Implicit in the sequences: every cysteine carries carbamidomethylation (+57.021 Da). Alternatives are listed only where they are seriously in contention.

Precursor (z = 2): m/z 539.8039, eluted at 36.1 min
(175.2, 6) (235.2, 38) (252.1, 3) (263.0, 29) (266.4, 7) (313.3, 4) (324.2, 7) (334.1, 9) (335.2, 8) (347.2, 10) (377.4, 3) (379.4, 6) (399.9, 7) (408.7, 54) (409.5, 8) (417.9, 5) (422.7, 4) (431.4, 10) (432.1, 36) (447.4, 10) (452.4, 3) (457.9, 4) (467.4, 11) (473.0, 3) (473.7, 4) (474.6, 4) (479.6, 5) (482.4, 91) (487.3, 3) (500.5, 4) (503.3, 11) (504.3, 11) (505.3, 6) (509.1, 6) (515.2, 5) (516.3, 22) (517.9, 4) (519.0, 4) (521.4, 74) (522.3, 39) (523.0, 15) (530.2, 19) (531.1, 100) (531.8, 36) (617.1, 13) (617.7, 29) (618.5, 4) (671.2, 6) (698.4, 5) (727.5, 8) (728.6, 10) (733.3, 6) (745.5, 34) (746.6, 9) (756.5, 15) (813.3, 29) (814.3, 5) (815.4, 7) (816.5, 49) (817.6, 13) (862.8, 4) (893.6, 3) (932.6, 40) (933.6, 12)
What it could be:
1. DFAQTHILK[Label:13C(6)] (0.99)
Elemental formula: C43[13C]6H77N13O14
Calculated mass: 1077.5914 Da
Precursor mass error: +1.7 ppm
Share of listed intensity explained: 47%
Cleavages seen: 6 of 8
Protein match: Probable metalloprotease ARX1 (ARX1, Q03862)
Protein positions: 363-371
Observed mass: 1077.593 Da
Order taken from the database: Q4-T5, L8-K9
Ions assigned: 379.4 is y3, 516.3 is y4, 745.5 is y6, 816.5 is y7, 408.7 is y7^2, 482.4 is y8^2, 263.0 is b2, 334.1 is b3, 813.3 is b7, 727.5 is y6-H2O, 235.2 is a2, 531.1 is p-H2O^2, 746.6 is y6 iso1, 814.3 is b7 iso1, 817.6 is y7 iso1

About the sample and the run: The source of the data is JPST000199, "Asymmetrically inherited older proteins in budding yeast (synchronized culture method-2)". In terms of species, the sample is from Saccharomyces cerevisiae. The sample: run type: fraction series; material: daughter cells; time: one synchronized cell cycle from virgin G1 cells; fraction: 15. Enzymatic digestion was performed using trypsin. Analysis was carried out on LTQ Orbitrap. The fragment scans are low resolution (about ±0.5 m/z).